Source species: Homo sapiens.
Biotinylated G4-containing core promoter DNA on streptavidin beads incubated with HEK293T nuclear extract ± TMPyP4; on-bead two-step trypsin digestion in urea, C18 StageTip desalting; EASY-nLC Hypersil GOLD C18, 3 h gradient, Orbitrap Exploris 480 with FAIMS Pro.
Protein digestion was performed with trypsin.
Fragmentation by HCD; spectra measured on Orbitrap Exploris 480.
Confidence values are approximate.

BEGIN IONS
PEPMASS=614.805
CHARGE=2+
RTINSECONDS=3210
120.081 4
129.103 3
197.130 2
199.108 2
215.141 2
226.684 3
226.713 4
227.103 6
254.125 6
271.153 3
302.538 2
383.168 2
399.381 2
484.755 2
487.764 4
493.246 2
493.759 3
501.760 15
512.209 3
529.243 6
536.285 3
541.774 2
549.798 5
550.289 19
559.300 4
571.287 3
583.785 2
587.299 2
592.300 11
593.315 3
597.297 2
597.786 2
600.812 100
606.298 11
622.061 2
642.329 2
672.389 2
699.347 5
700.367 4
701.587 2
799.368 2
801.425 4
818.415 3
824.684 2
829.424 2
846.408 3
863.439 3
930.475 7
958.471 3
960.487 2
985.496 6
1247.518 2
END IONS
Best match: TGSRQGIEMHL, 50%; something unlisted, 50%
Measured neutral mass: 1227.595 Da
Assignments:
| m/z | ion |
|---|---|
| 529.243 | y4 |
| 587.299 | b6 |
| 606.298 | p-NH3++ |
| 642.329 | y5 |
| 699.347 | y6 |
| 700.367 | b7 |
| 801.425 | a8 |
| 829.424 | b8 |